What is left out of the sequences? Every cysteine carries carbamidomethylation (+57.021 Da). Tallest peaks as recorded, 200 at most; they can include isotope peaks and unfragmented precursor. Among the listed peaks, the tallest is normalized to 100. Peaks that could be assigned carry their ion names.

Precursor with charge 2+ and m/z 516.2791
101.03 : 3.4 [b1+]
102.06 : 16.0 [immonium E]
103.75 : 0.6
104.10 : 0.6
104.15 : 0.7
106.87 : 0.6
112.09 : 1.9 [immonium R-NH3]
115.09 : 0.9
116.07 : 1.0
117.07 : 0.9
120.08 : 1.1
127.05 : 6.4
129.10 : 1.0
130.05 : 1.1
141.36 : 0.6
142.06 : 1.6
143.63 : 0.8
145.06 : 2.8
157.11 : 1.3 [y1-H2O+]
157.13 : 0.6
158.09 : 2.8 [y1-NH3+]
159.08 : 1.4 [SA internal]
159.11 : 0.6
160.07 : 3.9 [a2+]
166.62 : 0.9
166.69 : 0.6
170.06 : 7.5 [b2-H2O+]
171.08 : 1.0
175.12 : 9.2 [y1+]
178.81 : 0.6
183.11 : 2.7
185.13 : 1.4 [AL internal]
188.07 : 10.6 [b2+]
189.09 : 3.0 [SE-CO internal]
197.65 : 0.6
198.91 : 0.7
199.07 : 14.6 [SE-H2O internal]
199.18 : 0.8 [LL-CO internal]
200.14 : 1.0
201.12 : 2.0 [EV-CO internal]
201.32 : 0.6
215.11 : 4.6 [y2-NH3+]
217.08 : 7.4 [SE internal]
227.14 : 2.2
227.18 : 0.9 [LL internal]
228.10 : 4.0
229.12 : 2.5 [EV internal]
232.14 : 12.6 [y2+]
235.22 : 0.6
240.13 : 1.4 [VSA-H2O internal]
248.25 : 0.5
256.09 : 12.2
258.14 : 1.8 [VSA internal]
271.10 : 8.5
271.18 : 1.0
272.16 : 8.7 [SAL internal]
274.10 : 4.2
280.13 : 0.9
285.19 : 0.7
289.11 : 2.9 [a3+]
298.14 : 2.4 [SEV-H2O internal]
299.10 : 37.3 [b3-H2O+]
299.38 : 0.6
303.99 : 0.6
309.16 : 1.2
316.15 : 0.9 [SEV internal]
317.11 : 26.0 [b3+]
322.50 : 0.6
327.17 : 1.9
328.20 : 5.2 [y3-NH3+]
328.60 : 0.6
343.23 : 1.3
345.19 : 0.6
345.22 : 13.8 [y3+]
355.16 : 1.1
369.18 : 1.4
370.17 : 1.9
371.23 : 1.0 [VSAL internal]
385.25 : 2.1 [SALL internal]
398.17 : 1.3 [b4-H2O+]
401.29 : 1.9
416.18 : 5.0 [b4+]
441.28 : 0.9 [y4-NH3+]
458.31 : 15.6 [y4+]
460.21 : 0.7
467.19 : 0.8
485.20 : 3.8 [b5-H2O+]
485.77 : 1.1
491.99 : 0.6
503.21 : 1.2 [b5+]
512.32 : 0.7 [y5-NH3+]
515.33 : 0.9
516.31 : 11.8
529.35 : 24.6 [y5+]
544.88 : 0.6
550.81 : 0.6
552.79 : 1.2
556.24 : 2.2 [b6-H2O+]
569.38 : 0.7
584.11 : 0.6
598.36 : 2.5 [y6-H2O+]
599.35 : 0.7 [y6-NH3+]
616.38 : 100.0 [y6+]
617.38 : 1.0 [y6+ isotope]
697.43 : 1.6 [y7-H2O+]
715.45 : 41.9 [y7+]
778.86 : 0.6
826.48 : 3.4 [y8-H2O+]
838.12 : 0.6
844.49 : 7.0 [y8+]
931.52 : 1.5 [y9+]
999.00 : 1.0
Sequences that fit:
* [+43.0058]-GSEVSALLGR - near certain
PTMs: carbamylation on the N-terminus; Precursor error: +2.8 ppm; Explained intensity: 81%; Protein: ATP synthase F(1) complex subunit beta, mitochondrial (ATP5F1B, P06576); Organism: Homo sapiens; Measured neutral mass: 1030.544 Da; Order not shown by the fragments: none

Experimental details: Sample origin: Homo sapiens. Recorded for this sample: clinical group: histologically normal; time: adult; material: kidney; extract: basic reversed-phase peptide fractionation; method: basic reversed-phase fractionation, LTQ Orbitrap Velos; fraction: 10. The data were collected using HCD fragmentation.